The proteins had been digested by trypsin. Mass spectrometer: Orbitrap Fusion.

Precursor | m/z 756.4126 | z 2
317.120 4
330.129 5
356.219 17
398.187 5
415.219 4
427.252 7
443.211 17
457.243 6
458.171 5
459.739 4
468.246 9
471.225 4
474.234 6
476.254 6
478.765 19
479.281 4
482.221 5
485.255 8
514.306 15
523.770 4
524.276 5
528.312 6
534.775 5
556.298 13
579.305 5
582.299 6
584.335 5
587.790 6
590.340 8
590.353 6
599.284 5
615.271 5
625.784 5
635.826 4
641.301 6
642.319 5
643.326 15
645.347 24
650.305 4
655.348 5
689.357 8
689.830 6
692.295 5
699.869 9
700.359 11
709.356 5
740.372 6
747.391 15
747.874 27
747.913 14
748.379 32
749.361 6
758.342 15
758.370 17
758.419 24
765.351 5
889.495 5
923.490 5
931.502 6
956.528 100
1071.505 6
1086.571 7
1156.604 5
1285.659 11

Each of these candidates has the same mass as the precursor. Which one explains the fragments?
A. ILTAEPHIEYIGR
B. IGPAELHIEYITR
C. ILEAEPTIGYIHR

Selected: C, ILEAEPTIGYIHR.

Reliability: 99%
Peak identities: 645.347 [y5], 758.419 [y6], 956.528 [y8], 478.765 [y8++], 1156.604 [y10], 1285.659 [y11], 643.326 [y11++], 699.869 [y12++], 356.219 [b3], 427.252 [b4], 556.298 [b5], 534.775 [y9-NH3++], 330.129 [int. EAE], 443.211 [int. LEAE]